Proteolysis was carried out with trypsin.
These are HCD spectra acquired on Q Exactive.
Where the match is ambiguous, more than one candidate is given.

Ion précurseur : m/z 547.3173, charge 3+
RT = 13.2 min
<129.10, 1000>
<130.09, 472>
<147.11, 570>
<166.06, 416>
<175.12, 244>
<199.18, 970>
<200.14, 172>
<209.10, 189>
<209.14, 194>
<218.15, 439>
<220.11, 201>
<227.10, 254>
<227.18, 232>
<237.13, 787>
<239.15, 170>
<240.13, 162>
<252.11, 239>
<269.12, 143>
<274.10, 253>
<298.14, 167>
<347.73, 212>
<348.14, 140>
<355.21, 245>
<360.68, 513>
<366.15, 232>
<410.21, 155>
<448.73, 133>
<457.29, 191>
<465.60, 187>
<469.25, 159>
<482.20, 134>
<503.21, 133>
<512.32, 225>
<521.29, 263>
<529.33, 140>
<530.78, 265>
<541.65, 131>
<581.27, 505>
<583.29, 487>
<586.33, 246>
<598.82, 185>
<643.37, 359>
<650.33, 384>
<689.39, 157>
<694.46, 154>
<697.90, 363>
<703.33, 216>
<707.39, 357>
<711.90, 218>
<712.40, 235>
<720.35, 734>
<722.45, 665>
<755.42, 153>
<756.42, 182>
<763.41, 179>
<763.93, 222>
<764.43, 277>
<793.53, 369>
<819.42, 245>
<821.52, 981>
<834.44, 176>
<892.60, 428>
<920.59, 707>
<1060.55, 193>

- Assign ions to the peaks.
  147.11 = y1 +K; 218.15 = y2 +A; 355.21 = y3 +H; 469.25 = y4 +N; 583.29 = y5 +N; 720.35 = y6 +H; 360.68 = y6++; 819.42 = y7 +V; 410.21 = y7++; 707.39 = y12++; 763.93 = y13++ +I; 227.18 = b2 +LI; 512.32 = b4 +ER; 722.45 = b6 +PI; 821.52 = b7 +V; 920.59 = b8 +V; 529.33 = b9++ +H; 643.37 = b11++ +NN; 711.90 = b12++ +H; 129.10 = y1-H2O; 130.09 = y1-NH3; 200.14 = y2-H2O; 703.33 = y6-NH3; 755.42 = y13-NH3++; 199.18 = a2; 694.46 = a6; 793.53 = a7; 892.60 = a8; 541.65 = prec-NH3+++; 209.10 = int. HA; 252.11 = int. HN; 366.15 = int. HNN; 503.21 = int. HNNH; 712.40 = b12++ 13C; 764.43 = y13++ 13C

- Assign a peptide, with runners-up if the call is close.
  LIERPIVVHNNHAK
ID confidence: 0.99
Also possible: none close
Looks chimeric with: VHSDAAPEAIEAM[Oxidation]KR (3+), giving 175.12 = y1; 237.13 = b2; 521.29 = y4; 581.27 = b6; 650.33 = y5; 763.41 = y6; 834.44 = y7; 1060.55 = y9